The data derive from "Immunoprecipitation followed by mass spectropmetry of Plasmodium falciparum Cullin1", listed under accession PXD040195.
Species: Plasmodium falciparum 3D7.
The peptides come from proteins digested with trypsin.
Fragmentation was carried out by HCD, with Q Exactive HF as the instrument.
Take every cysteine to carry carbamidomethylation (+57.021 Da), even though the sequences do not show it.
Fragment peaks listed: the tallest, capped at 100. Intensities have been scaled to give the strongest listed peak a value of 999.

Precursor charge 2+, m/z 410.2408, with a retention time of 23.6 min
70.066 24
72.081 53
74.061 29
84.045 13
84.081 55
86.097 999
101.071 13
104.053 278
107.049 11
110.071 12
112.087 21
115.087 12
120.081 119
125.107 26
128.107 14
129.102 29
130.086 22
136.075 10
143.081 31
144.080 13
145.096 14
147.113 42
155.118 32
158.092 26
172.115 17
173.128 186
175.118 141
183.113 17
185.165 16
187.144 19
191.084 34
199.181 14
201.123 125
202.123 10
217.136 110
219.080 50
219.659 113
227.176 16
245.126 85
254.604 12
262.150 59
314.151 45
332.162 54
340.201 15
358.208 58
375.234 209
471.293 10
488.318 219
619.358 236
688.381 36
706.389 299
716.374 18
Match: LSMILSR
ID confidence: 99%
PTMs: none | Order not fixed by the main ion series: none
Ion assignments: 175.118 is y1 | 262.150 is y2 | 375.234 is y3 | 488.318 is y4 | 619.358 is y5 | 706.389 is y6 | 201.123 is b2 | 332.162 is b3 | 158.092 is y1-NH3 | 245.126 is y2-NH3 | 358.208 is y3-NH3 | 471.293 is y4-NH3 | 688.381 is y6-H2O | 183.113 is b2-H2O | 314.151 is b3-H2O | 173.128 is a2 | 191.084 is int(SM-CO) | 199.181 is int(IL-CO) | 219.080 is int(SM) | 227.176 is int(IL) | 86.097 is Imm-L/I | 104.053 is Imm-M | 112.087 is Imm-R-NH3